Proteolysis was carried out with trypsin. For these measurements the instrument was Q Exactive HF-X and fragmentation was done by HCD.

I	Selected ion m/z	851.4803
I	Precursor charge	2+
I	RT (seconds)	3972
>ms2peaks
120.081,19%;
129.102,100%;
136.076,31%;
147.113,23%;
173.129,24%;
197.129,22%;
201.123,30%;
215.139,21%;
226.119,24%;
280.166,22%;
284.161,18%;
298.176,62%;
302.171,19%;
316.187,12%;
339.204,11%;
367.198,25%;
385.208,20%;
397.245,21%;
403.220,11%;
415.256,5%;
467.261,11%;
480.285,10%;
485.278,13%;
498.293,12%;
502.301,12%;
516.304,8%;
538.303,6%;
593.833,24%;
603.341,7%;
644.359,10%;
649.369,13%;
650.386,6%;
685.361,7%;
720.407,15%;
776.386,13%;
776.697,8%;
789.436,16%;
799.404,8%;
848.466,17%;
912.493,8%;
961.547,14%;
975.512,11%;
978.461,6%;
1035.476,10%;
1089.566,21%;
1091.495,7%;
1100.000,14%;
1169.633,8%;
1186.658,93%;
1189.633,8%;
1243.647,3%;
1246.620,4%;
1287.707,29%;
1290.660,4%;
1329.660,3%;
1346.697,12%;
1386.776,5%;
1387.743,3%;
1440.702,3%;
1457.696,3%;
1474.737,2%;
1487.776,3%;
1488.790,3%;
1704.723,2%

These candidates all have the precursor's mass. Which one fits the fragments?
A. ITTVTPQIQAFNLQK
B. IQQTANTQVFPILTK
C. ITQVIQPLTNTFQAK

Option: A; peptide: ITTVTPQIQAFNLQK.

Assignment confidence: secure
Assigned peaks: 120.081: F immonium; 129.102: y1-H2O; 147.113: y1; 173.129: internal TV-CO; 197.129: b2-H2O; 201.123: internal TV; 215.139: b2; 226.119: internal PQ; 284.161: internal TTV-H2O; 298.176: b3-H2O; 302.171: internal TTV; 316.187: b3; 339.204: internal PQI; 397.245: b4-H2O; 403.220: internal TTVT; 415.256: b4; 467.261: internal PQIQ; 485.278: y4-NH3; 498.293: b5-H2O; 502.301: y4; 516.304: b5; 538.303: internal PQIQA; 593.833: y10^2; 644.359: y11^2; 649.369: y5; 720.407: y6; 848.466: y7; 961.547: y8; 1169.633: y10-NH3; 1186.658: y10; 1287.707: y11; 1386.776: y12